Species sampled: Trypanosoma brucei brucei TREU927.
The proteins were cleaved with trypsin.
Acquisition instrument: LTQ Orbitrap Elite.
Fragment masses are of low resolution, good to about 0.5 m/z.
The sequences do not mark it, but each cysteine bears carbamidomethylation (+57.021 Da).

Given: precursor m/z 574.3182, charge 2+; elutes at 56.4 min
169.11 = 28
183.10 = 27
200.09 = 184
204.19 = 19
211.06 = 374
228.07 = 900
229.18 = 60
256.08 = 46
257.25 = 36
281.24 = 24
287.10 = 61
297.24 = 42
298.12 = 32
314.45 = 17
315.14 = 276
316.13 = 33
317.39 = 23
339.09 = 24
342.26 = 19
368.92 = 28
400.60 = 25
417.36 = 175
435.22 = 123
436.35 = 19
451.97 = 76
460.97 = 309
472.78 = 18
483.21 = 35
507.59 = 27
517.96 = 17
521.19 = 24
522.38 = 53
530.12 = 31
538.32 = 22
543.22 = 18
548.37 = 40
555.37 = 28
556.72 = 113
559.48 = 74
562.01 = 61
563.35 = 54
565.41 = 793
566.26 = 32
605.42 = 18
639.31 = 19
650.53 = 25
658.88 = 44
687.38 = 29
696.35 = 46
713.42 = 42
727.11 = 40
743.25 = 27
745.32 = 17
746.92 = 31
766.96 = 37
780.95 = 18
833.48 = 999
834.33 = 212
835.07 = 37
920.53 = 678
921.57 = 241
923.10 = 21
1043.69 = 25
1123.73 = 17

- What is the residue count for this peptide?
  Length: 10 residues.

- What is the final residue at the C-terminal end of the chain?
  Arginine, i.e. R.

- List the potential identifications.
  NLSPMGIFLR
ID confidence: 99%

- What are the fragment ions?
  435.22: y3
548.37: y4
833.48: y7
417.36: y7++
920.53: y8
460.97: y8++
228.07: b2
315.14: b3
543.22: b5
713.42: b7
211.06: b2-NH3
297.24: b3-H2O
696.35: b7-NH3
200.09: a2
287.10: a3
565.41: precursor-H2O++
436.35: y3 isotope
834.33: y7 isotope
921.57: y8 isotope

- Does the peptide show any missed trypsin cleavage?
  Missed cleavages: none.

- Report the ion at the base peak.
  mz=833.48; ion=y7; description=the last 7 residues (PMGIFLR), charge 1+

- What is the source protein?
  Large ribosomal subunit protein mL43 (Tb04.3I12.430, Q583E5), residues 73 to 82.

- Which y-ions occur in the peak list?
  y3, y4, y7 and y8.